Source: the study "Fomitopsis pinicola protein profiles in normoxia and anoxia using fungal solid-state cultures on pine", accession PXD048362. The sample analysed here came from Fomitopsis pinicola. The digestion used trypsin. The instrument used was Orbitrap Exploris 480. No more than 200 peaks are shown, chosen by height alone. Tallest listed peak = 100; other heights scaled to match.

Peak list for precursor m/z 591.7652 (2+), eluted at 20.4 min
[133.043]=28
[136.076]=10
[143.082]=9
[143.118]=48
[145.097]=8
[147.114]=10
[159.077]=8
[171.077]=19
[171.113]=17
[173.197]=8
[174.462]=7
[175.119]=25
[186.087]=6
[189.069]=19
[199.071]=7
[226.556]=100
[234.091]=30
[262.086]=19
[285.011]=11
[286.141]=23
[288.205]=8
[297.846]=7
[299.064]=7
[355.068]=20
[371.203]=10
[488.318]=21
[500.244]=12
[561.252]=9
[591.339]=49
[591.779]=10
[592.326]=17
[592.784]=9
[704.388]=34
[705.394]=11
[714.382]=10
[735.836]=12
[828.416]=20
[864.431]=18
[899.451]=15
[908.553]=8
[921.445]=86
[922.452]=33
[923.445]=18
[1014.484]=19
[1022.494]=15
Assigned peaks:
133.04 a1
175.12 y1
234.09 a2
262.09 b2
288.21 y2
488.32 y4
704.39 y6
705.39 y6 isotope
864.43 y7
921.45 y8
922.45 y8 isotope
1022.49 y9
Matches: {"C(cam)TGC(cam)SETVLR": 0.99}
Modifications: carbamidomethylation on C1 and carbamidomethylation on C4; Elemental formula: C45H79N15O18S2; Theoretical neutral mass: 1181.5169 Da; Bond coverage: 7 of 9; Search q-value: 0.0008; From protein: Ubiquitin-like modifier-activating enzyme ATG7 (FOMPIDRAFT_1022889, S8EGC3); Location: 619-628; Order not shown by the fragments: S5-E6, T7-V8